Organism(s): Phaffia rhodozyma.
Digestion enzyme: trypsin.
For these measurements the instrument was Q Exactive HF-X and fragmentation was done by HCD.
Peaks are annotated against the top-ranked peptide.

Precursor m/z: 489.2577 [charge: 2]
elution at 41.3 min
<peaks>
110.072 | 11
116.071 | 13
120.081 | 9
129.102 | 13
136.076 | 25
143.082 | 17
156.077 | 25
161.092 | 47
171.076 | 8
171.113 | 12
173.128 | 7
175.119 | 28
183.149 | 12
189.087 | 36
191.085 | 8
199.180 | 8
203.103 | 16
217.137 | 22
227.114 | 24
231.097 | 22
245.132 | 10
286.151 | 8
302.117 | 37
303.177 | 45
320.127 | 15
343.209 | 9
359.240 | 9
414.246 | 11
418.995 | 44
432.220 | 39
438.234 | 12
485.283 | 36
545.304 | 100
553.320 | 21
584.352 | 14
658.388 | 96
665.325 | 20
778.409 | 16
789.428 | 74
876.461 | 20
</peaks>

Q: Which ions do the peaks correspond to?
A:
- a2, 161.092
- b2-H2O, 171.076
- y1, 175.119
- b2, 189.087
- internal ML-CO, 217.137
- internal ML, 245.132
- y2-NH3, 286.151
- b3-H2O, 302.117
- y2, 303.177
- b3, 320.127
- y3, 432.220
- y4, 545.304
- y5, 658.388
- y6, 789.428
- y7, 876.461

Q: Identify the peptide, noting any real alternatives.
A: TSMLLEQR (prob. 99%)

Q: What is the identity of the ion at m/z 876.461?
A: The peak at m/z 876.461 is the ion y7, which here means the last 7 residues (SMLLEQR), charge 1+.

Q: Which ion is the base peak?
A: At m/z 545.304 the ion is y4, which denotes the last 4 residues (LEQR), charge 1+.

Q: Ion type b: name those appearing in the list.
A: b2 and b3.

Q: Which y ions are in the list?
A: y1, y2, y3, y4, y5, y6 and y7.